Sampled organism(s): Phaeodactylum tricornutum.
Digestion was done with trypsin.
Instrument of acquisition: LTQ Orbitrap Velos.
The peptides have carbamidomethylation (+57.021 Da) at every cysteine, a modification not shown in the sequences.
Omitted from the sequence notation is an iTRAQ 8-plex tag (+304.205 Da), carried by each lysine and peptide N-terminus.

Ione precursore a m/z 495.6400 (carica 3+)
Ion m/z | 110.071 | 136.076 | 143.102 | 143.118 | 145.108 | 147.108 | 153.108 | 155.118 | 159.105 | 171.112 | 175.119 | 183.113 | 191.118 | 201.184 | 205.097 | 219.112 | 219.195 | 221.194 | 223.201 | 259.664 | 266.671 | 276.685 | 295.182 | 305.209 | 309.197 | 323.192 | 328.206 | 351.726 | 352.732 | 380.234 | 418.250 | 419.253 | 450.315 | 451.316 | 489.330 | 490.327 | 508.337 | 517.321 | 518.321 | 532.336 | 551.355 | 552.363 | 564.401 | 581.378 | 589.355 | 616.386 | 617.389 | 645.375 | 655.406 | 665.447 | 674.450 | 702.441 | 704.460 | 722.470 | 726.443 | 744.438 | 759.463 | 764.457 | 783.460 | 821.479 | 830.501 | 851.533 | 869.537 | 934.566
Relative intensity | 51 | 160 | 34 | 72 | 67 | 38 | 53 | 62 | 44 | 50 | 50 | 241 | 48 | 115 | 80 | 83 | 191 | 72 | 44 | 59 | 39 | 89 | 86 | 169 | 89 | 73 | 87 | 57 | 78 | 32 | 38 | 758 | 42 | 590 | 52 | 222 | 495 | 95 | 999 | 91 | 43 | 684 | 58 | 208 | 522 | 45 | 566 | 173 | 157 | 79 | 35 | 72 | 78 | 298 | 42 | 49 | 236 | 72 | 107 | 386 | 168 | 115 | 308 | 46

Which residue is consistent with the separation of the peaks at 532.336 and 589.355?
Here the gap is 57.019, a match for glycine (G) with its residue mass of 57.021.

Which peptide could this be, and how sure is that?
1. NLGIGAFGK - 99%

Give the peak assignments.
ion	m/z
intact tag	305.209
y3++	328.206
b1	419.253
y1	451.316
y2-H2O	490.327
y2	508.337
b2	532.336
b3	589.355
y3	655.406
a4	674.450
b4	702.441
y4	726.443
b5	759.463
y5	783.460
b6	830.501

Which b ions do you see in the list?
b1, b2, b3, b4, b5 and b6.

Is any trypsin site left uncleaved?
Missed sites: 0.

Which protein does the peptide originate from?
Uncharacterized protein (PTTT1_LOCUS4280, A0A8J9RZR0), residues 16 to 24.

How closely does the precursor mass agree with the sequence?
Error +0.6 ppm vs. calculated m/z 495.6397.